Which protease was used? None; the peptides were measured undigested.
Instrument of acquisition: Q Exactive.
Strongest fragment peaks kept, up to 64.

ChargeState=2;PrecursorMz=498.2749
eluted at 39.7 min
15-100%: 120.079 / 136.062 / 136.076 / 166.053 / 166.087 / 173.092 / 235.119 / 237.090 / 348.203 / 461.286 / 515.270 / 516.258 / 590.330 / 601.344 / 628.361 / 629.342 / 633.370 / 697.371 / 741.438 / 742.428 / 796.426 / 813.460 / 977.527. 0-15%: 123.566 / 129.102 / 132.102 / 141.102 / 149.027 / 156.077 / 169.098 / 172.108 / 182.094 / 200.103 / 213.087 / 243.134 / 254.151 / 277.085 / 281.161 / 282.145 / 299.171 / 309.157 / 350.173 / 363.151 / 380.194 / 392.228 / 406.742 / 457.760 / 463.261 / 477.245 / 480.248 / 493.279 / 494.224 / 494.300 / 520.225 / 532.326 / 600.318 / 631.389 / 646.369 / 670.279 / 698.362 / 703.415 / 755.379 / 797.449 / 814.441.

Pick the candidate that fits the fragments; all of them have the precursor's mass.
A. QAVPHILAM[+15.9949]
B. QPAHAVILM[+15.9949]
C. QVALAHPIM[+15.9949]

A (QAVPHILAM[+15.9949]).

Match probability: 99%
Identified fragments: 166.053 = y1+ | 172.108 = a2+ | 173.092 = y2-CH4SO+ | 182.094 = b2-H2O+ | 200.103 = b2+ | 235.119 = internal-PH | 237.090 = y2+ | 281.161 = b3-H2O+ | 282.145 = b3-NH3+ | 299.171 = b3+ | 348.203 = internal-PHI | 350.173 = y3+ | 406.742 = b8-H2O++ | 461.286 = internal-PHIL | 463.261 = y4+ | 515.270 = b5-H2O+ | 516.258 = b5-NH3+ | 532.326 = internal-PHILA | 600.318 = y5+ | 628.361 = b6-H2O+ | 629.342 = b6-NH3+ | 633.370 = y6-CH4SO+ | 646.369 = b6+ | 697.371 = y6+ | 741.438 = b7-H2O+ | 742.428 = b7-NH3+ | 813.460 = b8-NH3+